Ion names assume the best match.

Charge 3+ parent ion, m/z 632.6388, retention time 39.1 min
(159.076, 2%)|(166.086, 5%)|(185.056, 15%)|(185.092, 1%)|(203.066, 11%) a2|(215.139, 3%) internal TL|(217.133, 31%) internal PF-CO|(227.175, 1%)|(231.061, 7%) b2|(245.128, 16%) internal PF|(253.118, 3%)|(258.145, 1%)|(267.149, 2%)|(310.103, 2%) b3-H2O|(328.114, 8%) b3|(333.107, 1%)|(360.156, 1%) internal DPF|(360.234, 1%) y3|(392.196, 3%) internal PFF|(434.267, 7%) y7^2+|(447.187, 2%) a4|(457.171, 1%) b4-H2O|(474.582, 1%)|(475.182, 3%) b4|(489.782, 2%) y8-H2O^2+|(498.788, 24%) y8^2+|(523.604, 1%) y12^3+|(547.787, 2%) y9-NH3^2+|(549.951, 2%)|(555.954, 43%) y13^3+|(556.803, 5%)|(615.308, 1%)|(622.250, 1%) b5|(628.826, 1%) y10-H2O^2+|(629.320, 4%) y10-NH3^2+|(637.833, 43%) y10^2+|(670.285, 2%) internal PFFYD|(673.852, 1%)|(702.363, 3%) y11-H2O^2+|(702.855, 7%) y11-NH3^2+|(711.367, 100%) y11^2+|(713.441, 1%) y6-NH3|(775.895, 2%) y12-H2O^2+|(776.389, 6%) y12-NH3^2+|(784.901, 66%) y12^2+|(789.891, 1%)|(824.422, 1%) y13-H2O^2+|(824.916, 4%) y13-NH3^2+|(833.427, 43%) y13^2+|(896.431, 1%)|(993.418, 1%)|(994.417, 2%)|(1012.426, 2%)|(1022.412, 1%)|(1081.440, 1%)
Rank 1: DDPFFYDEHTLRKRG - confident
Mass error: -0.9 ppm; Matched intensity: 90%; Organism: Homo sapiens; Order not fixed by the main ion series: Y6-D7, H9-R12, K13-G15

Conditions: Species sampled: Homo sapiens. Protease digestion: not performed. The instrument was Q Exactive, and the fragmentation method was HCD.